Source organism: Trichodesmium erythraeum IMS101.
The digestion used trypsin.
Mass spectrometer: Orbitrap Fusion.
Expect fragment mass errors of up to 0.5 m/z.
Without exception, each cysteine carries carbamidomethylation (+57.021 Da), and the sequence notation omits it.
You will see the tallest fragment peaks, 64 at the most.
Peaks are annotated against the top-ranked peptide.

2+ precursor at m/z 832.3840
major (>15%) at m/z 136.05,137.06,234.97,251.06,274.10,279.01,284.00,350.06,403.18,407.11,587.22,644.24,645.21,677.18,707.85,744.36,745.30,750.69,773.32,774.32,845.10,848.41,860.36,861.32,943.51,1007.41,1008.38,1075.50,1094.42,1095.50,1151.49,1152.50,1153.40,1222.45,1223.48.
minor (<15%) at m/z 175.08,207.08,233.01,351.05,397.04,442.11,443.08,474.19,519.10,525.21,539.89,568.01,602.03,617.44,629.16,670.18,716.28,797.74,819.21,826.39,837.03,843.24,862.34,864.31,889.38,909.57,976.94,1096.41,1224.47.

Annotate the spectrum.
y1 = 175.08; y2 = 274.10; y3 = 403.18; y4 = 474.19; y5 = 587.22; y6 = 644.24; y7 = 773.32; y8 = 860.36; y9 = 1007.41; y10 = 1094.42; y11 = 1151.49; y12 = 1222.45; b2 = 279.01; b3 = 442.11; a2 = 251.06; a6 = 629.16; y6 iso1 = 645.21; y7 iso1 = 774.32; y9 iso1 = 1008.38; y11 iso1 = 1152.50; y12 iso1 = 1223.48

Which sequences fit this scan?
  YDYAGSFSEGLAEVR [almost certain, 99%]

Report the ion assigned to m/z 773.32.
m/z 773.32, ion y7, the last 7 residues (EGLAEVR), charge 1+.

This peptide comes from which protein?
KWG Leptospira (Tery_2057, Q113M6), residues 288 to 302.